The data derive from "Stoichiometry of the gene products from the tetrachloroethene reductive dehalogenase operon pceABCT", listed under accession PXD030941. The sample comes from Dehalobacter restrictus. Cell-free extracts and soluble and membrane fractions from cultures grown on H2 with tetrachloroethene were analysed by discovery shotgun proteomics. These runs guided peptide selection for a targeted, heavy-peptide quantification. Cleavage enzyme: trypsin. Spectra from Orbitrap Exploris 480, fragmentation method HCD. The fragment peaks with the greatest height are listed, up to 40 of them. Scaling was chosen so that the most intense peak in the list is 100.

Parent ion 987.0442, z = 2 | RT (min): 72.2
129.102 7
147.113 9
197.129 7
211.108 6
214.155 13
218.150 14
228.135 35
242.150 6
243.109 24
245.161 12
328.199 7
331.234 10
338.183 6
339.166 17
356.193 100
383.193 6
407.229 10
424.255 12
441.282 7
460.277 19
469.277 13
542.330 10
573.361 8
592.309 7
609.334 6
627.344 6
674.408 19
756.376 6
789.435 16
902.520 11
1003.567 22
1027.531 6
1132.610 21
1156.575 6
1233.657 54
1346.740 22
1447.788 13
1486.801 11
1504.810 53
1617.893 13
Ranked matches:
1. LNQIGTLTETLDTIEIAK - 99%
Modified residues: none
Molecular formula: C86H149N21O31
Precursor mass error: +0.5 ppm
Explained intensity: 88%
Bonds covered: 16 of 17
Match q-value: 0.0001
Protein's organism: Dehalobacter restrictus
What each peak is:
- 129.10: y1-H2O
- 147.11: y1
- 211.11: b2-NH3
- 214.16: int QI-CO
- 218.15: y2
- 228.14: b2
- 242.15: int QI
- 243.11: int NQ
- 328.20: a3
- 331.23: y3
- 338.18: b3-H2O
- 339.17: b3-NH3
- 356.19: b3
- 441.28: a4
- 460.28: y4
- 469.28: b4
- 573.36: y5
- 609.33: b6-H2O
- 627.34: b6
- 674.41: y6
- 789.44: y7
- 902.52: y8
- 1003.57: y9
- 1132.61: y10
- 1233.66: y11
- 1346.74: y12
- 1447.79: y13
- 1486.80: y14-H2O
- 1504.81: y14
- 1617.89: y15